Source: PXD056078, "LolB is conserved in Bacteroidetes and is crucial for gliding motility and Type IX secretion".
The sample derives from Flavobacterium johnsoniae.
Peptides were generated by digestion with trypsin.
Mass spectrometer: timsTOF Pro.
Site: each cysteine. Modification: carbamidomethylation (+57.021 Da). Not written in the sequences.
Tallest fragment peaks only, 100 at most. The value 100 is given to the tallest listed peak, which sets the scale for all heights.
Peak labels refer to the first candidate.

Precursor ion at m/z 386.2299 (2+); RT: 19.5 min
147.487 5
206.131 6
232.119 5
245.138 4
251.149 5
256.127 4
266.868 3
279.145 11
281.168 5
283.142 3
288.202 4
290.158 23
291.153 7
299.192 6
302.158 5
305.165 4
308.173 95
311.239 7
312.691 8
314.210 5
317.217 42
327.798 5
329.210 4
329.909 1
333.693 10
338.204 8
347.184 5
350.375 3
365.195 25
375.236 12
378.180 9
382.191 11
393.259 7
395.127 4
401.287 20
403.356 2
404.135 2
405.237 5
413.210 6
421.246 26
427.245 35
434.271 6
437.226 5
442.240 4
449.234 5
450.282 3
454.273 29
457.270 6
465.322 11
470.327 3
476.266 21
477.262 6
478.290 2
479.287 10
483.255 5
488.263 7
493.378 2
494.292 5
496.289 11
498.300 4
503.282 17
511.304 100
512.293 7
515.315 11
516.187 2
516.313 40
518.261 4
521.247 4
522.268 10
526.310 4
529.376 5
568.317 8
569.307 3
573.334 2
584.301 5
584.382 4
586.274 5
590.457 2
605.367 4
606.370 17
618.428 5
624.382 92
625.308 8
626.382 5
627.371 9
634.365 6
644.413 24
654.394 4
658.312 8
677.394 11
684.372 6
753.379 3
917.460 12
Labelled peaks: y6^2 at 312.691, y3 at 317.217, b4-H2O at 437.226, y4 at 454.273, y5 at 511.304, b5 at 568.317, y6 at 624.382
Suggested sequence: FLGHLGK 98%
PTMs: none
Chemical formula: C37H58N10O8
Calculated monoisotopic mass: 770.4439 Da
Mass error: +1.7 ppm
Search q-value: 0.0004